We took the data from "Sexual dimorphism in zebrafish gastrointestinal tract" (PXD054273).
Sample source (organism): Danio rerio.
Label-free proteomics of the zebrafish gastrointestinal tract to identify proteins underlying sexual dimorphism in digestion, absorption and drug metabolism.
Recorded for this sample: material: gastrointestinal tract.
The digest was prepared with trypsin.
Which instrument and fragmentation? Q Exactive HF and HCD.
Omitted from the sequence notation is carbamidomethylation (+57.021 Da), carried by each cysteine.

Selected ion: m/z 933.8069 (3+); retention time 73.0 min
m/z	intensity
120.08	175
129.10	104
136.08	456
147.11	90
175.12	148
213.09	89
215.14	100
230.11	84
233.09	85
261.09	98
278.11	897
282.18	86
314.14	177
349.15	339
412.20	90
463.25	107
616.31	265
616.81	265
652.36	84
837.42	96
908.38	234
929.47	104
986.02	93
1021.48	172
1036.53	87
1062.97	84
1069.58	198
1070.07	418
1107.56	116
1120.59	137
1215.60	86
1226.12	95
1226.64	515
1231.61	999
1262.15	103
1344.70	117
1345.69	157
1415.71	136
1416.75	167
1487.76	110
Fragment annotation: [(175.12, "y1 +R"), (463.25, "y3 +CK"), (908.38, "y7"), (1021.48, "y8 +L"), (1231.61, "y10 +PL"), (616.31, "y10^2+"), (1344.70, "y11 +L"), (1226.12, "y22^2+"), (278.11, "b2 +YN"), (349.15, "b3 +A"), (261.09, "b2-NH3"), (213.09, "internal PD"), (215.14, "internal LT"), (282.18, "internal PAL"), (314.14, "internal PDT"), (136.08, "imm. Y"), (616.81, "y10^2+ isotope"), (1345.69, "y11 isotope")]
First choice: YNAPDTPALLQ(+0.98)QAALPLLTNDDCKR (confidence 45%); alternatively YNAPDTPALLQQ(+0.98)AALPLLTNDDCKR (confidence 35%)
Neutral mass: 2798.399 Da